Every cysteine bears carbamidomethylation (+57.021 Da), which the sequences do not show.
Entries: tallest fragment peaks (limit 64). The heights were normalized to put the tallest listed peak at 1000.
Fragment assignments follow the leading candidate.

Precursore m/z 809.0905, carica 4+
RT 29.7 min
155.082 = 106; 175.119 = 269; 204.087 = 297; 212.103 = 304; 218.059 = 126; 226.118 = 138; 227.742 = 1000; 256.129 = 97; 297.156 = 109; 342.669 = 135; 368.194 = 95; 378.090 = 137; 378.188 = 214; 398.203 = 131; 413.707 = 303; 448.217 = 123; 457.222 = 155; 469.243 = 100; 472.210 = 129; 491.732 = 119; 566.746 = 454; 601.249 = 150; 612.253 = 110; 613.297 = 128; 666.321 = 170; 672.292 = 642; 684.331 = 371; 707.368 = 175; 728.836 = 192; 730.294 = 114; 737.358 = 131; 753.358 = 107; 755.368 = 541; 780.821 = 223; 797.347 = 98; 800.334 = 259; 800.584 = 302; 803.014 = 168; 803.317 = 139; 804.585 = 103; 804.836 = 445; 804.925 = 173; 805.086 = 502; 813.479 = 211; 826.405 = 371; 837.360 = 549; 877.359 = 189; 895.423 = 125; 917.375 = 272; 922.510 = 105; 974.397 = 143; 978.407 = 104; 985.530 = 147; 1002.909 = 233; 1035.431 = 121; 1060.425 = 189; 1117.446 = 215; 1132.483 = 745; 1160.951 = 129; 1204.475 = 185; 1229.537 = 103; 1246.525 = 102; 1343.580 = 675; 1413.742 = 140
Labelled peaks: {"int(PG)": 155.082, "y1": 175.119, "int(PN)": 212.103, "int(CG)": 218.059, "int(PGA)": 226.118, "b3": 256.129, "int(PGAA)": 297.156, "int(PGAAA)": 368.194, "int(CGC)": 378.090, "b5": 398.203, "b6": 469.243, "y3": 472.210, "y9++": 566.746, "y4": 601.249, "b8": 613.297, "b9-H2O": 666.321, "y11++": 672.292, "b9": 684.331, "y12++": 728.836, "y5": 730.294, "b10-H2O": 737.358, "b10": 755.368, "y13-NH3++": 800.334, "y21+++": 803.317, "p-H2O++++": 804.585, "p-NH3++++": 804.836, "p-NH3++++ isotope": 805.086, "b11": 826.405, "y14++": 837.360, "y6": 877.359, "b12-H2O": 895.423, "y15++": 917.375, "y16++": 974.397, "y7": 978.407, "y17++": 1002.909, "y8": 1035.431, "y18++": 1060.425, "y19++": 1117.446, "y9": 1132.483, "y20++": 1160.951, "y21++": 1204.475, "b15": 1229.537, "y10": 1246.525, "y11": 1343.580}
Candidates:
1. TPGAAASGAAASSNDGNCGCLPNPGTFEECHR [weak, 50%]
2. PTGAAASGAAASSNDGNCGCLPNPGTFEECHR [weak, 50%]
The order of two neighbouring residues is in doubt.

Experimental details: The digestion used trypsin. Fragmented using HCD.